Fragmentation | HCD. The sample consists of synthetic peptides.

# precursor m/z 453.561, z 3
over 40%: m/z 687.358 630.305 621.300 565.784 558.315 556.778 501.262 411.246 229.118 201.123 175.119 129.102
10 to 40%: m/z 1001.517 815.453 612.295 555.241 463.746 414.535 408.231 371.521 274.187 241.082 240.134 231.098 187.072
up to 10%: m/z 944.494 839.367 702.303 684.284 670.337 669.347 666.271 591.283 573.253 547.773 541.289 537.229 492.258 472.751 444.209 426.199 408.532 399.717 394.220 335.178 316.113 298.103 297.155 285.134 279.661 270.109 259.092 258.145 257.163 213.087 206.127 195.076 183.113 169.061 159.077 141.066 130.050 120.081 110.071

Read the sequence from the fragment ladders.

For the precursor at m/z 453.561 in charge state 3+, the neutral mass is 1357.661 Da.

y ladder (C-terminus first), start = water + proton (19.018):
y1 175.119: +156.101 = R
y2 274.187: +99.068 = V
y3 411.246: +137.059 = H
y4 558.315: +147.069 = F
y5 687.358: +129.043 = E
y6 815.453: +128.095 = K
y7 944.494: +129.041 = E
y8 1001.517: +57.023 = G
Gap from the last y ion to MH+: 357.15 = residues not identified by this step

Together the steps give [357.15 Da]GEKEFHVR, with each open stretch written as its mass.

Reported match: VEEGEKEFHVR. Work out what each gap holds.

357.15: VEE, 357.154 by calculation
Whole peptide: calculated 1357.663 Da, measured 1357.661.

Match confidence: high, 99%
Peaks accounted for: [(110.071, "immonium H"), (120.081, "immonium F"), (159.077, "int. EG-CO"), (169.061, "int. EG-H2O"), (175.119, "y1"), (187.072, "int. EG"), (201.123, "a2"), (206.127, "y3^2"), (229.118, "b2"), (231.098, "int. EE-CO"), (240.134, "int. EK-H2O"), (241.082, "int. EE-H2O"), (257.163, "y2-NH3"), (258.145, "int. EK"), (259.092, "int. EE"), (274.187, "y2"), (279.661, "y4^2"), (285.134, "int. FH"), (298.103, "int. EEG-H2O"), (316.113, "int. EEG"), (335.178, "y5-H2O^2"), (394.220, "y3-NH3"), (399.717, "y6-NH3^2"), (408.231, "y6^2"), (411.246, "y3"), (444.209, "int. EGEK"), (463.746, "y7-H2O^2"), (472.751, "y7^2"), (492.258, "y8-H2O^2"), (501.262, "y8^2"), (541.289, "y4-NH3"), (556.778, "y9-H2O^2"), (558.315, "y4"), (565.784, "y9^2"), (621.300, "y10-H2O^2"), (630.305, "y10^2"), (669.347, "y5-H2O"), (670.337, "y5-NH3"), (687.358, "y5"), (815.453, "y6"), (944.494, "y7"), (1001.517, "y8")]